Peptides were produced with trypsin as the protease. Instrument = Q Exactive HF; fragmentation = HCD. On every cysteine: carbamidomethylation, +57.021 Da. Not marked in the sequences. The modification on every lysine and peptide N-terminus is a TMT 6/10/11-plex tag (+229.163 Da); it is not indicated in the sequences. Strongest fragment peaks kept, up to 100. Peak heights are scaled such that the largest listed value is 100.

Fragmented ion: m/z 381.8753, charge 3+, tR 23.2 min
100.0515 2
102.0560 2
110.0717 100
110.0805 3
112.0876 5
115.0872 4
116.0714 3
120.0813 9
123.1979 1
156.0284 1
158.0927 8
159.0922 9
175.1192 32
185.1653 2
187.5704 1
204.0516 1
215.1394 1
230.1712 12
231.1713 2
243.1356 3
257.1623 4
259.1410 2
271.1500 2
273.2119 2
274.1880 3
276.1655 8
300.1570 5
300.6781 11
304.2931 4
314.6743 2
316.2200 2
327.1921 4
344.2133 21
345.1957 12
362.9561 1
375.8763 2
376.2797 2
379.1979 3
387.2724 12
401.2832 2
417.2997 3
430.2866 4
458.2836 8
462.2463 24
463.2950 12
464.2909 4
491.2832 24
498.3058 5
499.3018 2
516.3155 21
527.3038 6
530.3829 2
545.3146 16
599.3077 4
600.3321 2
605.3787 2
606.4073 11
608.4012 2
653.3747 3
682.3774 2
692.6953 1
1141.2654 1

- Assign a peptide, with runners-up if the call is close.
  DLSHWTR
Match probability: 0.99

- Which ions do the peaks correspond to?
  110.0717 is imm. H, 112.0876 is imm. R-NH3, 158.0927 is y1-NH3, 159.0922 is imm. W, 175.1192 is y1, 230.1712 is tag ion, 259.1410 is y2-NH3, 276.1655 is y2, 300.1570 is y4 2+, 345.1957 is b1, 375.8763 is precursor-H2O 3+, 430.2866 is a2, 458.2836 is b2, 462.2463 is y3, 527.3038 is b3-H2O, 545.3146 is b3, 599.3077 is y4, 682.3774 is b4

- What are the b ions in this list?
  b1, b2, b3 and b4.

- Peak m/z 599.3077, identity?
  The annotation at m/z 599.3077 is y4, which stands for the last 4 residues (HWTR), charge 1+.

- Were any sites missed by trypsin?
  None present.

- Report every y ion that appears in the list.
  y1, y2, y3 and y4.